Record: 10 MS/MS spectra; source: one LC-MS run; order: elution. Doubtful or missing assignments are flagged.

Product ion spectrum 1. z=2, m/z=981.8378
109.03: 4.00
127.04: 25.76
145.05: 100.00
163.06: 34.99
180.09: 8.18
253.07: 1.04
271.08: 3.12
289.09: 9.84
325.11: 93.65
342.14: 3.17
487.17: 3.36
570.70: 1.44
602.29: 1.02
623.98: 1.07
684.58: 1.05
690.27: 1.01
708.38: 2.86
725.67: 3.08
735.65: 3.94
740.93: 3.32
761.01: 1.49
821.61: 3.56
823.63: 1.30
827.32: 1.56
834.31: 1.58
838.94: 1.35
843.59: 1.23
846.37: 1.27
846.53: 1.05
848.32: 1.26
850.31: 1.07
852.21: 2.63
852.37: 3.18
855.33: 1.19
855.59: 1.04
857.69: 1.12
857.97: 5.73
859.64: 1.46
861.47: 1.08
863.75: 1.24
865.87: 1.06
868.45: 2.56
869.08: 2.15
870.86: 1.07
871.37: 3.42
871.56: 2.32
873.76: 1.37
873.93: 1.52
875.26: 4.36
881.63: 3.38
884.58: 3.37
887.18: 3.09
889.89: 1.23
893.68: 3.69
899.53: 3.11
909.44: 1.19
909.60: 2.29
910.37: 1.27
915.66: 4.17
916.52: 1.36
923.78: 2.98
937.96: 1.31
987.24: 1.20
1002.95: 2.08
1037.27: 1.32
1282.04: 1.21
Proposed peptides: no peptide assigned

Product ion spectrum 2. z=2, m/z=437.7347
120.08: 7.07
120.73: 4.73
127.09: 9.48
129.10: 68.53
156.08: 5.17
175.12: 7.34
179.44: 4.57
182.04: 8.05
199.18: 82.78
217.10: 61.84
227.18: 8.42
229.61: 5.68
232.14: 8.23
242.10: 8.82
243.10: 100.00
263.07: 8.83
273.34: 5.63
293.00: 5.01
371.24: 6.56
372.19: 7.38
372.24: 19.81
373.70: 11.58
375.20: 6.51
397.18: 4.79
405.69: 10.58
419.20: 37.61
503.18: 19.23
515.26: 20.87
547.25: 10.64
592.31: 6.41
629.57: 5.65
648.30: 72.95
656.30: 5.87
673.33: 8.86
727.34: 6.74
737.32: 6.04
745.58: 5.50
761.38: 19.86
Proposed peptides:
* IIATEGDR, 35%
* another sequence or form, 65%
Peak labels: y1 at 175.12, y6 at 648.30, y7 at 761.38, b2 at 227.18, y4-H2O²⁺ at 229.61, y7-H2O²⁺ at 372.19, a2 at 199.18

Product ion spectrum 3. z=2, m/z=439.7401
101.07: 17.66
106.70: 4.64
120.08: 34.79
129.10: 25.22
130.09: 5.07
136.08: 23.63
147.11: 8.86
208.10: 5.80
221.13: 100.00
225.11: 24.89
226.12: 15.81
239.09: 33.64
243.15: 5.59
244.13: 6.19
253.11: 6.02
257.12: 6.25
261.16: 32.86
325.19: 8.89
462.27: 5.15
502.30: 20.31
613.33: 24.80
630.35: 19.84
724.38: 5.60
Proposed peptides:
* TFQGAINK, 90%
Peak labels: y1 at 147.11, y2 at 261.16, y5 at 502.30, y6 at 630.35, y1-H2O at 129.10, y1-NH3 at 130.09, y2-H2O at 243.15, y2-NH3 at 244.13, y6-NH3 at 613.33, a2 at 221.13, internal-QGA at 257.12, immonium Q at 101.07, immonium F at 120.08

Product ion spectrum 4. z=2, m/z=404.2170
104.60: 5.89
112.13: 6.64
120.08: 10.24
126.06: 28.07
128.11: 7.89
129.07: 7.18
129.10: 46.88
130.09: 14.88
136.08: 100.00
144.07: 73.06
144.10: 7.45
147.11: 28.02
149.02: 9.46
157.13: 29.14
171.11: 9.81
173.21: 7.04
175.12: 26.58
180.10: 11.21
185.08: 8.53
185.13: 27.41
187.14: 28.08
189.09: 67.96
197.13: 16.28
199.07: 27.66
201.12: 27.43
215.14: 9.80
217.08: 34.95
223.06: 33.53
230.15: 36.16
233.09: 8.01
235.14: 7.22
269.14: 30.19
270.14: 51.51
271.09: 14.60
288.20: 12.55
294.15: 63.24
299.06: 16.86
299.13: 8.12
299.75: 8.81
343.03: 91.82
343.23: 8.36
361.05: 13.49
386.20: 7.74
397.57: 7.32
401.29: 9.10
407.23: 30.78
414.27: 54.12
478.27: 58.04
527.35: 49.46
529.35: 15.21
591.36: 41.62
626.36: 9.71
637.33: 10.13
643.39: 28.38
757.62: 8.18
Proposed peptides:
* DTLAIM[Oxidation]K, 90%
Peak labels: y1 at 147.11, y2 at 294.15, y3 at 407.23, y4 at 478.27, y5 at 591.36, b2 at 217.08, y1-H2O at 129.10, y1-NH3 at 130.09, y2-CH4SO at 230.15, y4-CH4SO at 414.27, y5-CH4SO at 527.35, b2-H2O at 199.07, a2 at 189.09

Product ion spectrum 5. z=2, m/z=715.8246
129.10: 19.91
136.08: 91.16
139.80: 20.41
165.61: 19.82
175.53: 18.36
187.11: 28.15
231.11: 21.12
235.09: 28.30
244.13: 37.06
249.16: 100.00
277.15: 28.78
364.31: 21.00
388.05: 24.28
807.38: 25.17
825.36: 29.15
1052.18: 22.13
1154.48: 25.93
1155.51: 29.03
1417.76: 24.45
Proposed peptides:
* LYNSQFADKESE, 65%
* another sequence or form, 35%
Peak labels: y2 at 235.09, y7 at 825.36, y10 at 1154.48, b2 at 277.15, b7-NH3 at 807.38, a2 at 249.16, internal-DK at 244.13, immonium Y at 136.08

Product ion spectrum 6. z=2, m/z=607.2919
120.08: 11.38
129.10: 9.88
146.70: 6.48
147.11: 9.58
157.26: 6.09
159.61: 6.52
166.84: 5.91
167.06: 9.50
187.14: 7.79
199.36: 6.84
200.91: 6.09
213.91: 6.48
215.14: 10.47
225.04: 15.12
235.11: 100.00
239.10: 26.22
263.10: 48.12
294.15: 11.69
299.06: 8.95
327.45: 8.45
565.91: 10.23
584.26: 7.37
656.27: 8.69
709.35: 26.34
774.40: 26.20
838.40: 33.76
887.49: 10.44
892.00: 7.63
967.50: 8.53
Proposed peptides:
* DFIESTNIM[Oxidation]K, 90%
Peak labels: y1 at 147.11, y2 at 294.15, y6 at 709.35, y7 at 838.40, b2 at 263.10, y1-H2O at 129.10, y7-CH4SO at 774.40, a2 at 235.11, immonium F at 120.08

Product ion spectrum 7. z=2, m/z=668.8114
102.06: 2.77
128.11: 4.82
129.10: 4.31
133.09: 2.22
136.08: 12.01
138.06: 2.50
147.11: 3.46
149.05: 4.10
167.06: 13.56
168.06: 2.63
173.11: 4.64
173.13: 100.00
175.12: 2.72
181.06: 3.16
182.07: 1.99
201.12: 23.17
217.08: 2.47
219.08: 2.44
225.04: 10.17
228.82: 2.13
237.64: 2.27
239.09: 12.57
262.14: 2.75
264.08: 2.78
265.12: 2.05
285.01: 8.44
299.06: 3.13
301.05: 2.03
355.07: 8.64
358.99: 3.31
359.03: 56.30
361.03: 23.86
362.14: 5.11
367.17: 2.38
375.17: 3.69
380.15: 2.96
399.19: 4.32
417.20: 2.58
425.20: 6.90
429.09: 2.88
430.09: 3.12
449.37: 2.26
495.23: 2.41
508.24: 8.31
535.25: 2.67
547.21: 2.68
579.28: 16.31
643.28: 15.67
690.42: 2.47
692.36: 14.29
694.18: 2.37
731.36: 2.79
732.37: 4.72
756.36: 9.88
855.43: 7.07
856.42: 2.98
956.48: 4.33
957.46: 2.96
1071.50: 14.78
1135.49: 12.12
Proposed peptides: none found

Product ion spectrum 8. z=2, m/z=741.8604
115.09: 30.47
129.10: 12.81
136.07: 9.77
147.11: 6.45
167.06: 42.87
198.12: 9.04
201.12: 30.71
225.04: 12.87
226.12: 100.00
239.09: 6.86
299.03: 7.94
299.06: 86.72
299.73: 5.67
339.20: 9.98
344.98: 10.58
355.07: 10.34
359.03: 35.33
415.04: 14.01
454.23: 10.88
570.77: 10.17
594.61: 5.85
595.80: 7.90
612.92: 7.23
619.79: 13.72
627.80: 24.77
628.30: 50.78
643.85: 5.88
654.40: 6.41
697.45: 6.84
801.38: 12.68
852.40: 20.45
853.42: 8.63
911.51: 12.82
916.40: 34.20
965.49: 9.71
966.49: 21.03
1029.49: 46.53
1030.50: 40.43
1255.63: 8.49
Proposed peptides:
* DLPQIDGSSM[Oxidation]YLK, 90%
Peak labels: y1 at 147.11, y7 at 801.38, y8 at 916.40, y9 at 1029.49, y11²⁺ at 627.80, b4 at 454.23, y1-H2O at 129.10, y8-CH4SO at 852.40, y9-CH4SO at 965.49, y10-NH3²⁺ at 570.77, y11-CH4SO²⁺ at 595.80, a2 at 201.12, internal-LPQ at 339.20, immonium Y at 136.07

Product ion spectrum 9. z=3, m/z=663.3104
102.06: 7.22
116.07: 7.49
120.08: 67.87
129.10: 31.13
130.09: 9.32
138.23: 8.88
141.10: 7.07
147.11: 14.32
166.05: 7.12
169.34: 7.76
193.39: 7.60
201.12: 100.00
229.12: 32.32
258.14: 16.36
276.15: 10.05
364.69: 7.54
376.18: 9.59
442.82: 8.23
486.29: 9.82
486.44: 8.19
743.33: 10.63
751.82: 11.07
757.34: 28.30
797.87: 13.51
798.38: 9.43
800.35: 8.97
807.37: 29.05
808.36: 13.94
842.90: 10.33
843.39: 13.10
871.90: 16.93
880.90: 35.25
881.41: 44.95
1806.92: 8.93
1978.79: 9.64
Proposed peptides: none found

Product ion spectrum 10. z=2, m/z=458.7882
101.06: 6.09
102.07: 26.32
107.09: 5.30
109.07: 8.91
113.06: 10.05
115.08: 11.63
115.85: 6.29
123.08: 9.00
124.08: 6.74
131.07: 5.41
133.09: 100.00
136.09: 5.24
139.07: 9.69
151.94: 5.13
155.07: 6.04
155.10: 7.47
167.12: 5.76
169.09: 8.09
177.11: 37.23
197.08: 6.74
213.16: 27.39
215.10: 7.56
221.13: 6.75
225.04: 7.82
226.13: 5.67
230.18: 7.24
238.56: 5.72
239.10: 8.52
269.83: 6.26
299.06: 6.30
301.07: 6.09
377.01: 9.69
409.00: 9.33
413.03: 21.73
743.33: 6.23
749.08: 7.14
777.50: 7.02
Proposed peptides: no peptide assigned

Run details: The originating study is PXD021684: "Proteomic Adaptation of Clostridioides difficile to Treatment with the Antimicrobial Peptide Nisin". The sample material stems from Clostridioides difficile 630. Conditions of this sample: strain: 630Δerm; genotype: wild type; material: cells; medium: brain heart infusion; treatment: none (control, before nisin); time: 0 min; extract: membrane fraction; method: Q Exactive, top10 DDA. The protein sample was treated with trypsin for digestion. Tandem mass spectra were obtained by HCD.